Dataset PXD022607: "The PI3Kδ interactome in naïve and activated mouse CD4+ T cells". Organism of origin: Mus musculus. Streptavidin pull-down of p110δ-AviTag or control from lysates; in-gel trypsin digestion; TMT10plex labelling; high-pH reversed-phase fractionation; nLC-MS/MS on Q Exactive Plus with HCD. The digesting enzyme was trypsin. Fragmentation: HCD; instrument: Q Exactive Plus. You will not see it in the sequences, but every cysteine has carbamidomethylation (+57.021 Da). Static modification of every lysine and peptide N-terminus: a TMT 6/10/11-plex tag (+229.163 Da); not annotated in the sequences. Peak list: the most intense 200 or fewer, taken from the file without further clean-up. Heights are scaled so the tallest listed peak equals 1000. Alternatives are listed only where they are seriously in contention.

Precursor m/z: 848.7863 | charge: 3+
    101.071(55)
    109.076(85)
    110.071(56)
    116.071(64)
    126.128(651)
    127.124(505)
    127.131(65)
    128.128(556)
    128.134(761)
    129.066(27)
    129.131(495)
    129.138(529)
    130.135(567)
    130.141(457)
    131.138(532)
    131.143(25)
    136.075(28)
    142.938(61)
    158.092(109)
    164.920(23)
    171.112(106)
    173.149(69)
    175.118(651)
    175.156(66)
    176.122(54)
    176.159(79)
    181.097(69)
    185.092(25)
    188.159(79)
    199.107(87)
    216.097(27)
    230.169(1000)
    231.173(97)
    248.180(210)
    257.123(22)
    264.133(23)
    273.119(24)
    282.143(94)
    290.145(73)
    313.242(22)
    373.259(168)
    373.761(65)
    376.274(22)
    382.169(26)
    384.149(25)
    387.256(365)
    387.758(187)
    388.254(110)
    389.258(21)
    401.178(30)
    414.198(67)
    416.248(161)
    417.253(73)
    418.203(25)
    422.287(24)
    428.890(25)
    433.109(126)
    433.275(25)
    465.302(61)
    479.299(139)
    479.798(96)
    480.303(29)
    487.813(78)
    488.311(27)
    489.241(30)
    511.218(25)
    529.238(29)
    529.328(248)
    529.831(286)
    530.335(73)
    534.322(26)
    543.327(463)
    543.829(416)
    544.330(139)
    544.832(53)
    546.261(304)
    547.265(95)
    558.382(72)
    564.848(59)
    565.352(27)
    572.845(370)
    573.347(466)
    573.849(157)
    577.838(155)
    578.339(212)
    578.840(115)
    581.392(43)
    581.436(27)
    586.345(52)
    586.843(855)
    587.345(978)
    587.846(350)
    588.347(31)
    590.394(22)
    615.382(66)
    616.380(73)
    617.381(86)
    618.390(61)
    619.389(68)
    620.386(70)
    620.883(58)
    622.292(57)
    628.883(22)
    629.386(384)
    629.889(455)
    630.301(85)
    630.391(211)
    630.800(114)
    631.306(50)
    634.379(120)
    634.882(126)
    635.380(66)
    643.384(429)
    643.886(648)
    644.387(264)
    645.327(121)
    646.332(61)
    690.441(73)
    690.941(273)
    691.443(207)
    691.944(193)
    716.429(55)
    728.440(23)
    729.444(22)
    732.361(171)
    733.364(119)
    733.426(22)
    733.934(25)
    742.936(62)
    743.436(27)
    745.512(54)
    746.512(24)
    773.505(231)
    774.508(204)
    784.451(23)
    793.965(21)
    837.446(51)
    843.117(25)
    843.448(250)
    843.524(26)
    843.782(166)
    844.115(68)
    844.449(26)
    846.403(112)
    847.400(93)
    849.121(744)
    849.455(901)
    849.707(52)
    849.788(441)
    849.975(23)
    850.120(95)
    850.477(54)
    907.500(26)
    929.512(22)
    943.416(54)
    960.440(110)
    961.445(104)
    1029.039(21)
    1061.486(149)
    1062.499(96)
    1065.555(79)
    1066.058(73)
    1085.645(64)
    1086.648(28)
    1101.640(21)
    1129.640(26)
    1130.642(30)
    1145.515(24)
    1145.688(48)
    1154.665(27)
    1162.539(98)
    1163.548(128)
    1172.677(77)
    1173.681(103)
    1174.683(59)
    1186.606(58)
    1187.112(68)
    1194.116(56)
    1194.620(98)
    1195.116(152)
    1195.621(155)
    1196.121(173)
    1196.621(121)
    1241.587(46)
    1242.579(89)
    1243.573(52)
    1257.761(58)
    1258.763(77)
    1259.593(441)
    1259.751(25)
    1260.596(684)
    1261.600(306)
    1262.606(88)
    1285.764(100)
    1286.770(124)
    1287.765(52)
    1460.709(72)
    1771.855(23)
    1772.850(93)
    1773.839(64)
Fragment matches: y_1 +R at 175.118, y_2 +D at 290.145, y_3 +Q at 418.203, y_4 +A at 489.241, y_5 +G at 546.261, y_6 +V at 645.327, y_7 +S at 732.361, y_8 +N at 846.403, y_9 +N at 960.440, y_10 +T at 1061.486, y_11 +T at 1162.539, y_12 +P at 1259.593, y_12^2 at 630.301, y_17 at 1771.855, b_1 +W at 416.248, b_2 +K at 773.505, b_2^2 at 387.256, b_4^2 +PS at 479.299, b_5 +Q at 1085.645, b_5^2 at 543.327, b_6 +S at 1172.677, b_6^2 at 586.843, b_7 +L at 1285.764, b_7^2 at 643.384, y_1-NH3 at 158.092, y_2-NH3 at 273.119, y_3-NH3 at 401.178, y_5-NH3 at 529.238, y_9-NH3 at 943.416, y_11-NH3 at 1145.515, y_12-H2O at 1241.587, b_5-H2O^2 at 534.322, b_6-H2O at 1154.665, b_6-H2O^2 at 577.838, b_7-H2O^2 at 634.379, b_9-H2O^2 at 733.426, b_10-NH3^2 at 784.451, a_1 at 388.254, a_2 at 745.512, a_7 at 1257.761, prec-NH3^3 at 843.117, internal-GAQ at 257.123, internal-PTTN at 414.198, Imm-Q at 101.071, intact tag at 230.169, reporter at 126.128, reporter at 127.124, reporter at 127.131, reporter at 128.128, reporter at 128.134, reporter at 129.131, reporter at 129.138, reporter at 130.135, reporter at 130.141, reporter at 131.138, reporter at 131.143, y_1 iso1 at 176.122, intact tag iso1 at 231.173, b_2^2 iso1 at 387.758, a_1 iso1 at 389.258, b_1 iso1 at 417.253, b_4^2 iso1 at 479.798, b_4^2 iso2 at 480.303, b_5^2 iso1 at 543.829, b_5^2 iso2 at 544.330, b_5^2 iso3 at 544.832, y_5 iso1 at 547.265, b_6-H2O^2 iso1 at 578.339, b_6-H2O^2 iso2 at 578.840, b_6^2 iso1 at 587.345, b_6^2 iso2 at 587.846, b_6^2 iso3 at 588.347, y_12^2 iso1 at 630.800, y_12^2 iso2 at 631.306, b_7-H2O^2 iso1 at 634.882, b_7-H2O^2 iso2 at 635.380, b_7^2 iso1 at 643.886, b_7^2 iso2 at 644.387, y_6 iso1 at 646.332, y_7 iso1 at 733.364, b_9-H2O^2 iso1 at 733.934, a_2 iso1 at 746.512, b_2 iso1 at 774.508, y_8 iso1 at 847.400, y_9 iso1 at 961.445, b_5 iso1 at 1086.648, y_11 iso1 at 1163.548, b_6 iso1 at 1173.681, b_6 iso2 at 1174.683, a_7 iso1 at 1258.763, y_12 iso1 at 1260.596, y_12 iso2 at 1261.600, y_12 iso3 at 1262.606, b_7 iso1 at 1286.770, b_7 iso2 at 1287.765
Ranked matches: {"WKPSQSLPTTNNSVGAQDR": "near certain"}
Calculated mass: 2543.3498 Da
Matched intensity: 63%
Backbone bonds with an ion: 17 of 18
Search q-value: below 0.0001
Protein: Enhancer of filamentation 1 (Nedd9, O35177)
Protein positions: 686-704
Organism: Mus musculus
Precursor neutral mass: 2543.337 Da